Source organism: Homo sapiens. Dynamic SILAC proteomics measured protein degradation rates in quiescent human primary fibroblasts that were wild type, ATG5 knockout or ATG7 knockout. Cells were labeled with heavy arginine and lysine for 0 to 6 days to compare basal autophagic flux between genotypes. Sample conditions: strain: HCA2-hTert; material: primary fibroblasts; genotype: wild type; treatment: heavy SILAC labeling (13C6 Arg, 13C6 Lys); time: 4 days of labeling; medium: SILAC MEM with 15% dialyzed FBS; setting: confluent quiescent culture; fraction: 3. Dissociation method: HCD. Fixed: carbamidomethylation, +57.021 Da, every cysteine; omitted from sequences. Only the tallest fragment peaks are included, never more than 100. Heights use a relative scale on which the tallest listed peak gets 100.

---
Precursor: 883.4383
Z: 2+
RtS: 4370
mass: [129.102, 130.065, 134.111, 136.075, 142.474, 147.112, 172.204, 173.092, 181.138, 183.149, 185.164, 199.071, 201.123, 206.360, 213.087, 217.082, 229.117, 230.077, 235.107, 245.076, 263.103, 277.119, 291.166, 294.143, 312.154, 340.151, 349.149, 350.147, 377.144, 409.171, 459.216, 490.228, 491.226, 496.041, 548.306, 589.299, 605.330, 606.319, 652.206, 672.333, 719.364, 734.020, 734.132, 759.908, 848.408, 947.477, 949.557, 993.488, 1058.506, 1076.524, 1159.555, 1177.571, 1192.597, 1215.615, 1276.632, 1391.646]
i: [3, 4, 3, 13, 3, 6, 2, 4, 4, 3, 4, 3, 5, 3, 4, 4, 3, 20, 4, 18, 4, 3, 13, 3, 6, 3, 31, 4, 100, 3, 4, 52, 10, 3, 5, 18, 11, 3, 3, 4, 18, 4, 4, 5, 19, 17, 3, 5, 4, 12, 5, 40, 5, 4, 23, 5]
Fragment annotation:
- y1 +K, 147.11
- y3 +GS, 291.17
- y6 +GSL, 548.31
- y7 +G, 605.33
- y8 +N, 719.36
- y9 +E, 848.41
- y10 +V, 947.48
- y11 +E, 1076.52
- y12 +T, 1177.57
- y13 +V, 1276.63
- b2 +(+43.01)-AD, 230.08
- b3 +F, 377.14
- b4 +L, 490.23
- b5 +V, 589.30
- y1-18, 129.10
- y11-18, 1058.51
- y12-18, 1159.56
- b6-18, 672.33
- a3, 349.15
- int(VT), 201.12
- int(EV), 229.12
- int(DF-28), 235.11
- int(DF), 263.10
Proposed peptides:
#1 (+43.01)-ADFLVTEVENGGSLGSK [almost certain, 99%]
PTMs: carbamylation on the N-terminus | Formula: C75H120N20O29 | Monoisotopic mass: 1764.8530 Da | Bonds covered: 12 of 16 | Source protein: Pyruvate kinase PKM (PKM, P14618) | Residues: 190-206 | Residues the ladder does not order: A1-D2, G12-L14, G15-S16